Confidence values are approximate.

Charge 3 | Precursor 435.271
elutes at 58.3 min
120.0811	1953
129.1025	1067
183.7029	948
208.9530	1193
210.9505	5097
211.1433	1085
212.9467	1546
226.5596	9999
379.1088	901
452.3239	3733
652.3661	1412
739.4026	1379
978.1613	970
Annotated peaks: 120.08: immonium F | 129.10: y1-H2O | 452.32: b4 | 652.37: y6 | 739.40: y7
Matches:
  KPLIISSGFTLK, fairly high
Modifications: none | Calculated mass: 1302.7911 Da | Intensity explained: 31% | Cleavages seen: 3 of 11 | Source protein: Outer membrane protein beta-barrel domain-containing protein (Ferpe_1816, H9UEC4) | Location: 85-96 | Protein's organism: Fervidobacterium pennivorans | Measured neutral mass: 1302.791 Da | Residues whose order the peaks leave open: K1-I4, S7-K12

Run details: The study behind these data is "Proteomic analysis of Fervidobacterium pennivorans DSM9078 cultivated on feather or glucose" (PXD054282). Material from Fervidobacterium pennivorans DSM 9078 was analysed. Experimental condition: strain: DSM 9078; genome: CP003260. Proteolysis: trypsin. The data come from Orbitrap Exploris 480.